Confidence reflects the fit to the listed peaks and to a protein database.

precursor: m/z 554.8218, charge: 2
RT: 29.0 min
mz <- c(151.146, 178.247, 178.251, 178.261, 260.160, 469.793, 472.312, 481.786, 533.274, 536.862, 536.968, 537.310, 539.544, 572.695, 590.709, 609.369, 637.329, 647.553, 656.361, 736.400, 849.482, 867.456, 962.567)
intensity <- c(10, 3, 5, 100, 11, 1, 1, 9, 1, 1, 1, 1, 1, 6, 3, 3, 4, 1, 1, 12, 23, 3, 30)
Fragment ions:
mz,ion
962.567,b(8)
849.482,b(7)
736.400,b(6)
260.160,y(2)
481.786,b(8)^2+
637.329,b(5)
609.369,y(5)
867.456,y(7)
472.312,y(4)
Best match: IKEEHVIIQ (confidence 0.99)
Chemical formula: C50H85N13O15; Calculated monoisotopic mass: 1107.6288 Da; Matched intensity: 41%; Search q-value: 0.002; Protein: HLA class II histocompatibility antigen, DR alpha chain (HLA-DRA, P01903); Residues: 26-34; Taxon: Homo sapiens; Neutral mass: 1107.629 Da; Order taken from the database: I1-K2

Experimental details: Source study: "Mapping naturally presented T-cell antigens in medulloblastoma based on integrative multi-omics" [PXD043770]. In terms of species, the sample is from Homo sapiens. Recorded for this sample: material: brain tumor tissue; clinical group: medulloblastoma; extract: HLA class I immunoprecipitation (W6/32). No digest: the peptides were measured without adding a protease. Acquisition: CID on Orbitrap Fusion Lumos.